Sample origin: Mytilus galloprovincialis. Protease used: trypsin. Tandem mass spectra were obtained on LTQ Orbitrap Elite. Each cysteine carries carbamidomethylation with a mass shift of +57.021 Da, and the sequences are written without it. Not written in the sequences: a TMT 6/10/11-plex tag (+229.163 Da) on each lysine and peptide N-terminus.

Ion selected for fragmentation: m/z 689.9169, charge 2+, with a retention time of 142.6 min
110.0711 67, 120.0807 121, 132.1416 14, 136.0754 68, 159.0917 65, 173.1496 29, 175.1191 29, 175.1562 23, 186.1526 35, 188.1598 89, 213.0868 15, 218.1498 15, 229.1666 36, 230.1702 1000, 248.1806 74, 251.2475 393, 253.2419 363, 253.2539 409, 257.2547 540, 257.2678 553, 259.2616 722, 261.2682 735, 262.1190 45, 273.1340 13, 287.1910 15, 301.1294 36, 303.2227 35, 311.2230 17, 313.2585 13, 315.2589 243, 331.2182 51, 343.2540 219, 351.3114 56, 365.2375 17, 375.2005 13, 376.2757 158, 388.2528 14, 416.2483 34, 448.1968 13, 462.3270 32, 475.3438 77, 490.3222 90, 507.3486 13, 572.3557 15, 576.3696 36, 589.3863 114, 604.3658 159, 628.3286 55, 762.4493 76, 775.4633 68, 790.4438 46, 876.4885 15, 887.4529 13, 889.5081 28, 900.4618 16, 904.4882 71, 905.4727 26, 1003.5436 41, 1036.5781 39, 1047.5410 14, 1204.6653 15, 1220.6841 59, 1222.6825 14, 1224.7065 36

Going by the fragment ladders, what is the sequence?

Precursor m/z 689.9169 at 2+ works out to 1377.819 Da neutral mass.

y series, read from the C-terminus, beginning at water plus a proton (19.018):
y1 376.2757: +357.2579 = K(+229.16)
y2 475.3438: +99.0681 = V
y3 589.3863: +114.0425 = N
y4 775.4633: +186.0770 = W
y5 889.5081: +114.0448 = N
y6 1036.5781: +147.0700 = F
Going from the last y ion to the whole peptide (MH+): 342.25 = L/I with the terminal +229.16

The b-ion series, read from the N-terminus, with a start of 1.007 (one proton):
b1 343.2540: +342.2467 = L/I with the terminal +229.16
b2 490.3222: +147.0682 = F
b3 604.3658: +114.0436 = N
b4 790.4438: +186.0780 = W
b5 904.4882: +114.0444 = N
Step from the final b ion to the whole peptide (MH+ - H2O): 456.33 = possibly K(+229.16) + V (order not shown)

The matching peptide is IFNWNVK; 1377.817 Da is its calculated mass. Telling L from I takes more than these masses.

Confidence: firm, 99%
Labelled peaks: 120.08 imm(F) | 159.09 imm(W) | 230.17 whole tag | 315.26 a1 | 343.25 b1 | 376.28 y1 | 448.20 internal FNW | 462.33 a2 | 475.34 y2 | 490.32 b2 | 572.36 y3-NH3 | 576.37 a3 | 589.39 y3 | 604.37 b3 | 762.45 a4 | 775.46 y4 | 790.44 b4 | 876.49 a5 | 887.45 b5-NH3 | 889.51 y5 | 904.49 b5 | 1036.58 y6